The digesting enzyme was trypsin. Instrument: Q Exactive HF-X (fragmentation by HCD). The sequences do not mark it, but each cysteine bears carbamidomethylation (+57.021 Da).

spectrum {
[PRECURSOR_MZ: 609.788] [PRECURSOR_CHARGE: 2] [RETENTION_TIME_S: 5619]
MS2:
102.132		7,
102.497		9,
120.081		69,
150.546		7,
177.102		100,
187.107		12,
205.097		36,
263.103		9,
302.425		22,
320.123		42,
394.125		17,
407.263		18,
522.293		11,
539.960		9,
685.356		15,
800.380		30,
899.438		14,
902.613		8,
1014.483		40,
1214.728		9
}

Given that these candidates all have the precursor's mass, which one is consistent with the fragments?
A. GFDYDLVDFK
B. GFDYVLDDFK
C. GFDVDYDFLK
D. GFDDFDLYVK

The answer is GFDVDYDFLK, option C. How many b and y ions does each candidate match? 4 for A, 4 for B, 8 for C and 4 for D.

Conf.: very high
Annotation:
407.263: y3
522.293: y4
685.356: y5
800.380: y6
899.438: y7
1014.483: y8
205.097: b2
320.123: b3
177.102: a2
263.103: int FD
394.125: int DYD
120.081: F immonium